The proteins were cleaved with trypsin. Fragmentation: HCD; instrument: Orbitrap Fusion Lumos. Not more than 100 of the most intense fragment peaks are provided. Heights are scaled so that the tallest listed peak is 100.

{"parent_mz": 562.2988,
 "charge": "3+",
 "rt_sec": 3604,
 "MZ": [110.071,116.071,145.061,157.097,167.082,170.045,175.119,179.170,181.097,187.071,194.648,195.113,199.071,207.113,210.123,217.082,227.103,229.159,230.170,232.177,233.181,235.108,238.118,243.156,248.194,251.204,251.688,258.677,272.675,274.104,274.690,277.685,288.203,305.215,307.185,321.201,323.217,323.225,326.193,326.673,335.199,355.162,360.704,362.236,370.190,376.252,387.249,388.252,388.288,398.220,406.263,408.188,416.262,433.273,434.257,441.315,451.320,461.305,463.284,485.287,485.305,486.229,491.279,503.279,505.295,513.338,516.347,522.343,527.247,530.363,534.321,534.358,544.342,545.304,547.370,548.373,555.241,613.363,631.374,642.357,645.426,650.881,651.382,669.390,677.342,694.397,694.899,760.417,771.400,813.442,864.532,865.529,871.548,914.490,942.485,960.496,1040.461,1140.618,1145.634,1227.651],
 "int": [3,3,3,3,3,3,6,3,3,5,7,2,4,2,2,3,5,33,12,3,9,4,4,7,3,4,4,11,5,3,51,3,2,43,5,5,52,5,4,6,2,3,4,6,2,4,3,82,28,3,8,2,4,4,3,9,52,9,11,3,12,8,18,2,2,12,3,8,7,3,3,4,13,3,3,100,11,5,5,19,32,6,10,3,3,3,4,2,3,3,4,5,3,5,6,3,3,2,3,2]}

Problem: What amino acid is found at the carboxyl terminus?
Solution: The residue is lysine (K).

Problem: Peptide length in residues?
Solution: Number of residues: 10.

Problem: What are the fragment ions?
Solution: y1 at 451.320 | y2 at 548.373 | y2++ at 274.690 | y3 at 645.426 | y3++ at 323.217 | y7++ at 503.279 | b1 at 486.229 | b7 at 1040.461 | y2-H2O at 530.363 | b2-H3PO4 at 485.305 | b4-H3PO4 at 669.390 | b6-H3PO4 at 813.442 | b7-H3PO4 at 942.485 | SGE internal at 274.104 | PPSSGE internal at 555.241 | cleaved tag at 305.215

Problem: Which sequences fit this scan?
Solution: [TMTpro]-T[Phospho]PPSSGEPPK[TMTpro]
Match confidence: almost certain, 98%
Alternatives: nothing close